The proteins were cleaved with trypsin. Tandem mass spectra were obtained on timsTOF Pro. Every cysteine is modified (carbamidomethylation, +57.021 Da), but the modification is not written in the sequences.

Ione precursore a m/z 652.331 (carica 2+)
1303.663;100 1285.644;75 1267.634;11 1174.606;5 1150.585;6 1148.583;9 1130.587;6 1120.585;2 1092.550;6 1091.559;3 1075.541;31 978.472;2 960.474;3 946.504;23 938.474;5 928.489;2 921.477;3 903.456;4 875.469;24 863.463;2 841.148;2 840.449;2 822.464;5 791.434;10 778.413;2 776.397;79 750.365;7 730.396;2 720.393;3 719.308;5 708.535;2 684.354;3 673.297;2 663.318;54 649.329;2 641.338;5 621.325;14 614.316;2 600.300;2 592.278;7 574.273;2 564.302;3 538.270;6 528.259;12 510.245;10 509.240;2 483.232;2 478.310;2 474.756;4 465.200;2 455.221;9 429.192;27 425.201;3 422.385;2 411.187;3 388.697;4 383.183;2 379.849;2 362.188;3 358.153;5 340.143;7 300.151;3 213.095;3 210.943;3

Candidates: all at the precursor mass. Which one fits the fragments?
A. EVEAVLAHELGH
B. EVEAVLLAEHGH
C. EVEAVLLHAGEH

A: EVEAVLAHELGH. b and y ions matched: 16 for A, 13 for B and 11 for C.

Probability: 99%
Assignments:
* 213.095 = y2
* 300.151 = internal-VEA
* 340.143 = b3-H2O
* 358.153 = b3
* 388.697 = y7²⁺
* 411.187 = b4-H2O
* 429.192 = b4
* 455.221 = y4
* 510.245 = b5-H2O
* 528.259 = b5
* 538.270 = y10²⁺
* 574.273 = y5-H2O
* 592.278 = y5
* 641.338 = b6
* 663.318 = y6
* 776.397 = y7
* 875.469 = y8
* 928.489 = y9-H2O
* 946.504 = y9
* 960.474 = b9-H2O
* 978.472 = b9
* 1075.541 = y10
* 1091.559 = b10
* 1120.585 = a11
* 1130.587 = b11-H2O
* 1148.583 = b11
* 1174.606 = y11